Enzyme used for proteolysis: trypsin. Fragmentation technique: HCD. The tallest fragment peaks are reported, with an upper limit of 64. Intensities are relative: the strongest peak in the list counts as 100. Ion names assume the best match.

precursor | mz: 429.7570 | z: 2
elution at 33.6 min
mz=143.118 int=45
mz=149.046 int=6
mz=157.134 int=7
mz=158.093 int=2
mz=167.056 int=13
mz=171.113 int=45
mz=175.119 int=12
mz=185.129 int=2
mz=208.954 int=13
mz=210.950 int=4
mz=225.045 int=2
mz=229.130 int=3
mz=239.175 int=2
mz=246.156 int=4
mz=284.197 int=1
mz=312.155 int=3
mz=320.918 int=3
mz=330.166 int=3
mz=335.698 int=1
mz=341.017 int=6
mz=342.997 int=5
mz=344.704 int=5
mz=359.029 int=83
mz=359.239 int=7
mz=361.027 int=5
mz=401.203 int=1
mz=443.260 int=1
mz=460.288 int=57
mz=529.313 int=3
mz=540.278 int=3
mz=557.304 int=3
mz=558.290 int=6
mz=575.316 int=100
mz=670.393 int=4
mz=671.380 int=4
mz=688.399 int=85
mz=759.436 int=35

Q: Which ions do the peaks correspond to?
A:
- 575.316: y5
- 688.399: y6
- 460.288: y4
- 171.113: b2
- 143.118: a2
- 759.436: y7
- 175.119: y1
- 157.134: int(AL-CO)
- 359.239: y3
- 558.290: y5-NH3
- 344.704: y6^2
- 671.380: y6-NH3
- 670.393: y6-H2O
- 246.156: y2
- 557.304: y5-H2O
- 312.155: int(LN(+0.98)T-H2O)
- 330.166: int(LN(+0.98)T)
- 229.130: y2-NH3
- 158.093: y1-NH3
- 185.129: int(AL)
- 284.197: b3
- 335.698: y6-H2O^2
- 443.260: y4-NH3
- 401.203: int(ALN(+0.98)T)

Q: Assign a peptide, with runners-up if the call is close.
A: VALN(+0.98)TLAR
Reliability: near certain

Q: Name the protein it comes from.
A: Nicotinate-nucleotide pyrophosphorylase [carboxylating] (QPRT, Q15274), residues 103 to 110.

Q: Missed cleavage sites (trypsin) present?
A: The peptide contains none.

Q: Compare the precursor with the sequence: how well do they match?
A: The theoretical value, m/z 429.7558, yields a relative error of +2.8 ppm.